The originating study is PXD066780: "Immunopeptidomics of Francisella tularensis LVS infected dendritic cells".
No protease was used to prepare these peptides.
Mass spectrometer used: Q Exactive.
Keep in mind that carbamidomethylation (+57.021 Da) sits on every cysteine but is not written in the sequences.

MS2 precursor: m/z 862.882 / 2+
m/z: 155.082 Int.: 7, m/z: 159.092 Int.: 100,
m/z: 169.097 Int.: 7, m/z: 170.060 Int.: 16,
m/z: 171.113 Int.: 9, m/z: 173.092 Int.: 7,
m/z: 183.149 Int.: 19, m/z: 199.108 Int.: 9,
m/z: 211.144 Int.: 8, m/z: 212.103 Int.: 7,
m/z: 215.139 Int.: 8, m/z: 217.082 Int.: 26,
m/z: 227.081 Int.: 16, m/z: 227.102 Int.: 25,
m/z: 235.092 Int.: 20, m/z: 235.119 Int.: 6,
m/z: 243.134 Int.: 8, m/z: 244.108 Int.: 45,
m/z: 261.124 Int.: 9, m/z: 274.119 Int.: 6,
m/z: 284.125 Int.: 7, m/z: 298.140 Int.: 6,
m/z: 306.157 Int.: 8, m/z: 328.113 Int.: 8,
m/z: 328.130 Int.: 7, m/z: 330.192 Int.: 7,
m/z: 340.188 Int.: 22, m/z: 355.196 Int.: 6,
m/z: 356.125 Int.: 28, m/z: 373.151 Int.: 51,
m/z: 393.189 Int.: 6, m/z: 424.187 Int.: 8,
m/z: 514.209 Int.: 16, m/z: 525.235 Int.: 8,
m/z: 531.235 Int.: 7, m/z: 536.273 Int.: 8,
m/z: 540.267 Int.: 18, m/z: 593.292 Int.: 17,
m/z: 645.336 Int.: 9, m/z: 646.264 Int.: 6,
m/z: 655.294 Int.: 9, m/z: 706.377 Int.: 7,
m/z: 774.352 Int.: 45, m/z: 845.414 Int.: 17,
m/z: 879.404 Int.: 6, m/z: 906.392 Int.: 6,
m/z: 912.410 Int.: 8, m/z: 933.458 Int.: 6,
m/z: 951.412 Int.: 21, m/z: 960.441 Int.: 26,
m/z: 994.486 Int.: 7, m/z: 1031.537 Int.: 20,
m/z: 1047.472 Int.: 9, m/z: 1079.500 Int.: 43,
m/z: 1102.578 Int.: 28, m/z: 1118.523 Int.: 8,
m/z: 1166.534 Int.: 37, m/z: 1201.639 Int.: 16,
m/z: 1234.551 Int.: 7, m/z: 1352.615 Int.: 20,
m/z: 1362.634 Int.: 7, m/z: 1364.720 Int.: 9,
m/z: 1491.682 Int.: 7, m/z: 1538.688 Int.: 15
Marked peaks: 235.092 = y2, 774.352 = y7, 1079.500 = y10, 1166.534 = y11, 1352.615 = y12, 1538.688 = y14, 244.108 = b2, 373.151 = b3, 646.264 = b5, 951.412 = b8, 217.082 = y2-H2O, 169.097 = int. PA, 183.149 = int. PL-CO, 211.144 = int. PL, 215.139 = int. LE-CO, 235.119 = int. HP, 243.134 = int. LE, 274.119 = int. WS, 306.157 = int. PAH, 340.188 = int. PLE, 393.189 = int. SPAH, 540.267 = int. PLEAE, 645.336 = int. PAHPLE, 655.294 = int. PLEAED, 159.092 = imm W
Best hit: WGEWSPAHPLEAEDT
Reliability: confident, 99%
Modified residues: none
Formula: C78H105N19O26
Theoretical neutral mass: 1723.7478 Da
Bond coverage: 7 of 14
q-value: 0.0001
Source protein: Granulocyte-macrophage colony-stimulating factor receptor subunit alpha (Csf2ra, Q00941)
Protein positions: 310-324
Protein's organism: Mus musculus
Observed mass: 1723.749 Da
Order not fixed by the main ion series: P6-H8, P9-E13, D14-T15